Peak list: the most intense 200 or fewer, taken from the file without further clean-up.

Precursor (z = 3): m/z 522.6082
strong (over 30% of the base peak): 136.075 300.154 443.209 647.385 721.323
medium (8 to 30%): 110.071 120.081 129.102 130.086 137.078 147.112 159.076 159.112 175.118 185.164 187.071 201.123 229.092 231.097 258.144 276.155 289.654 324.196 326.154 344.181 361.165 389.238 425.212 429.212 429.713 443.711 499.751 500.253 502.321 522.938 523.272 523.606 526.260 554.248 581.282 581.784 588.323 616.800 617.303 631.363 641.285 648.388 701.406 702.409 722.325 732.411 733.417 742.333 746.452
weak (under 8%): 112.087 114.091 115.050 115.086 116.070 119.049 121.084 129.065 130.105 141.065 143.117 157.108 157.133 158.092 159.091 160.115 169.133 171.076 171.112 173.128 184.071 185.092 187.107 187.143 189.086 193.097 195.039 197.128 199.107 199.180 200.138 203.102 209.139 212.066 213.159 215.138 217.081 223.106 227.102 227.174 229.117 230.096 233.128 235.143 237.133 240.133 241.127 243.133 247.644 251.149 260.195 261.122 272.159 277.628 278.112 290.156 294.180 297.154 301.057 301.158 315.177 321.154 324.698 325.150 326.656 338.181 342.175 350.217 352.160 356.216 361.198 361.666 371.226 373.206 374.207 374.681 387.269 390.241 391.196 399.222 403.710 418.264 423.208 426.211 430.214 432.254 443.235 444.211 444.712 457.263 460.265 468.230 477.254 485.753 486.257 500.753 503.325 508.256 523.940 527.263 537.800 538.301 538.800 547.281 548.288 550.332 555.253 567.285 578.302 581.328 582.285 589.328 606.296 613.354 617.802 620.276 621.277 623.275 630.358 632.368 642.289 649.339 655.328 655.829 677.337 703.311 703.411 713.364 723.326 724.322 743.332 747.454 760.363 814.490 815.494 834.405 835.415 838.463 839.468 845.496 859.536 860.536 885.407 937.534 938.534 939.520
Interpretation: TGRQYDITELLEK, very strong
Elemental formula: C68H112N18O24 | Explained intensity: 25% | Bond coverage: 11 of 12 | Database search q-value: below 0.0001 | Order not fixed by the main ion series: T1-G2
Matched peaks: 147.112 y1 | 276.155 y2 | 389.238 y3 | 502.321 y4 | 631.363 y5 | 732.411 y6 | 845.496 y7 | 159.076 b2 | 315.177 b3 | 158.092 b3++ | 443.235 b4 | 606.296 b5 | 721.323 b6 | 361.165 b6++ | 834.405 b7 | 468.230 b8++ | 129.102 y1-H2O | 130.086 y1-NH3 | 258.144 y2-H2O | 371.226 y3-H2O | 613.354 y5-H2O | 141.065 b2-H2O | 703.311 b6-H2O | 352.160 b6-H2O++ | 578.302 a5 | 344.181 internal ITE | 356.216 internal ELL | 457.263 internal ITEL | 112.087 Imm-R-NH3 | 136.075 Imm-Y | 130.105 y1-H2O isotope | 137.078 Imm-Y isotope | 361.666 b6++ isotope | 390.241 y3 isotope | 503.325 y4 isotope | 632.368 y5 isotope | 722.325 b6 isotope | 723.326 b6 2nd isotope | 733.417 y6 isotope | 835.415 b7 isotope

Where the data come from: The biological material was derived from Sparus aurata. Sample details: material: skin mucus; treatment: hypoxia. Protease: trypsin. Recorded on Q Exactive.